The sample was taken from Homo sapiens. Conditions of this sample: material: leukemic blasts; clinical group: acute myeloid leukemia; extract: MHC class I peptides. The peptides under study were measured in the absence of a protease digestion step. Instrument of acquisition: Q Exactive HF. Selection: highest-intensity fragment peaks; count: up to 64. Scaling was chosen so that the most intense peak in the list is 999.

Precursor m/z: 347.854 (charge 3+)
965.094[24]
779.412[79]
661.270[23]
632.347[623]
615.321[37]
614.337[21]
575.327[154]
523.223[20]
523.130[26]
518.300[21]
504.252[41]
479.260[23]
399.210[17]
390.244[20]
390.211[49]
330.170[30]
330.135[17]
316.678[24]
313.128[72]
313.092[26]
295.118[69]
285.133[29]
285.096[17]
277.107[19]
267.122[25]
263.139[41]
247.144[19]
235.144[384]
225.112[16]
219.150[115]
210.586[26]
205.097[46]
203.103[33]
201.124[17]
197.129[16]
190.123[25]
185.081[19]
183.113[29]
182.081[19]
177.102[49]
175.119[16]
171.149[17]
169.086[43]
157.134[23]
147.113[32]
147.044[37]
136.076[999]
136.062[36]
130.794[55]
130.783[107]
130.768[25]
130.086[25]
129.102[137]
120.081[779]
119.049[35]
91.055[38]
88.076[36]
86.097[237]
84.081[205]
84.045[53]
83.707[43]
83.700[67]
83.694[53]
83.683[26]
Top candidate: YVFGGQRSK [near certain]
Mods: none
Cleavages seen: 6 of 8
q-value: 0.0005
Protein match: Muskelin (MKLN1, Q9UL63)
Location: 471-479
Order taken from the database: Y1-V2, R7-S8
Marked peaks: {"y1": 147.113, "y3": 390.244, "y4": 518.300, "y5": 575.327, "y6": 632.347, "y6^2+": 316.678, "y7": 779.412, "y7^2+": 390.211, "b2": 263.139, "y1-H2O": 129.102, "y1-NH3": 130.086, "y6-H2O": 614.337, "y6-NH3": 615.321, "a2": 235.144, "internal FG-CO": 177.102, "internal FG": 205.097, "internal VF-CO": 219.150, "internal VF": 247.144, "internal GGQR": 399.210, "immonium Q-NH3": 84.045, "immonium K-NH3": 84.081, "immonium F": 120.081, "immonium Y": 136.076}